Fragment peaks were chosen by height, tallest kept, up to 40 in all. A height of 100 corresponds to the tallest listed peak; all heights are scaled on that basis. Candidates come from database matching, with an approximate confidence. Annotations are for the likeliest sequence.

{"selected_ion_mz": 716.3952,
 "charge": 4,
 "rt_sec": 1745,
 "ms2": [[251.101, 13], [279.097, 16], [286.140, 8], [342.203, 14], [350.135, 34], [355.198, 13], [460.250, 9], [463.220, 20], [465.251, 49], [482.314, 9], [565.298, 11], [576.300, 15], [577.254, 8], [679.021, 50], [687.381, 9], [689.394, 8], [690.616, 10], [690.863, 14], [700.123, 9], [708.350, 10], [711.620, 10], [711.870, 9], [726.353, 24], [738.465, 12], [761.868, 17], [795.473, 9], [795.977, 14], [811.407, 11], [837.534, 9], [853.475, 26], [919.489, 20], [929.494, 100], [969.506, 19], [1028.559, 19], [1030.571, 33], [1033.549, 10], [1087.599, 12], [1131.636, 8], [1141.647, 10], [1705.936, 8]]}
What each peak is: y8 = 929.494, y8 2+ = 465.251, y9 = 1028.559, y10 = 1141.647, y15 = 1705.936, y15 2+ = 853.475, y18 2+ = 1030.571, y18 3+ = 687.381, y19 2+ = 1087.599, b3 = 342.203, b5 = 576.300, b6 = 689.394, internal-DY-CO = 251.101, internal-DY = 279.097, internal-DYA = 350.135, internal-PEK = 355.198, internal-IDYA = 463.220, internal-PPQIE = 565.298
Leading candidate: IIDYALNPEKPPQIEIVPDEELKAK (45%) / IIDYALNPEKPPQLEIVPDEELKAK (45%)
The I/L forms fit the peaks equally well.
Observed mass: 2861.552 Da

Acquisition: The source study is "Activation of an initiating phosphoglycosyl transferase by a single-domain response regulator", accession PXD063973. Species of origin: Myxococcus xanthus DK 1622. Experimental condition: strain: DK1622 background; material: cells. The protease here was trypsin. The measurements used Orbitrap Exploris 480 as the mass spectrometer and HCD for fragmentation.